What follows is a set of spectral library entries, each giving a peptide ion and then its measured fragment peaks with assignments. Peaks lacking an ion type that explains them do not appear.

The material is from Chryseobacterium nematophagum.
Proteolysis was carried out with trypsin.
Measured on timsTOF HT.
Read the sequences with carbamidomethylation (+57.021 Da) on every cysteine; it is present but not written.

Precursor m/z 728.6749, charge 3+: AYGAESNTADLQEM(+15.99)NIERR
292.130 <5%> "b(3)"
363.170 <2%> "b(4)"
421.171 <2%> "int. YGAE"
660.328 <2%> "y(10)(2+)"
663.847 <2%> "y(11)-64(2+)"
695.837 <5%> "y(11)(2+)"
803.390 <11%> "y(13)(2+)"
902.920 <4%> "y(15)-17(2+)"
1204.619 <11%> "y(9)"
1319.645 <5%> "y(10)"
1326.679 <3%> "y(11)-64"
1491.721 <9%> "y(12)"
1541.766 <3%> "y(13)-64"
1605.773 <17%> "y(13)"
1674.791 <2%> "y(14)-18"
1675.795 <3%> "y(14)-17"
1692.801 <39%> "y(14)"
1757.849 <14%> "y(15)-64"
1803.843 <5%> "y(15)-18"
1821.846 <30%> "y(15)"
1875.875 <5%> "y(16)-17"
1885.898 <27%> "y(17)-64"
1892.871 <21%> "y(16)"
1931.889 <8%> "y(17)-18"
1949.902 <100%> "y(17)"
2112.969 <17%> "y(18)"
Match confidence: 99%